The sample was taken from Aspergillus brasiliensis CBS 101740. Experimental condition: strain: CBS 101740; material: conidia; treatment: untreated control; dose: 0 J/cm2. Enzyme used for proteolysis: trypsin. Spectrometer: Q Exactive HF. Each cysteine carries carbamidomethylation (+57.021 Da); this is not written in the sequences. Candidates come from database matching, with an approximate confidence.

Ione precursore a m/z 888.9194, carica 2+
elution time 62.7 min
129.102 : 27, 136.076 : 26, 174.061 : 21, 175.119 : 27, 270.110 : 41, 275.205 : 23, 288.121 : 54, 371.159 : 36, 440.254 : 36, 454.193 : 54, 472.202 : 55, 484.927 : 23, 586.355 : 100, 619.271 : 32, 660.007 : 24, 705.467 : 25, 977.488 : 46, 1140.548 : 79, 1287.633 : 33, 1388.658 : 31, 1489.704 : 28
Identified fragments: y2 +KK 275.205, y5 +PVD 586.355, y8 +DFE 977.488, y9 +Y 1140.548, y10 +F 1287.633, y11 +T 1388.658, y12 +T 1489.704, b3 +(ac)-SSA 288.121, y1-H2O 129.102, b3-H2O 270.110, b4-H2O 371.159, b5-H2O 472.202, b6-H2O 619.271, immonium Y 136.076
Interpretation: (ac)-SSATTFYDFEPVDKK (0.99)
Formula: C81H117N17O28; Mass error: -0.6 ppm; Explained intensity: 74%; Bonds covered: 7 of 14; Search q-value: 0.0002; Protein: Glutathione peroxidase (ASPBRDRAFT_116951, A0A1L9UWB8); Neutral mass: 1775.824 Da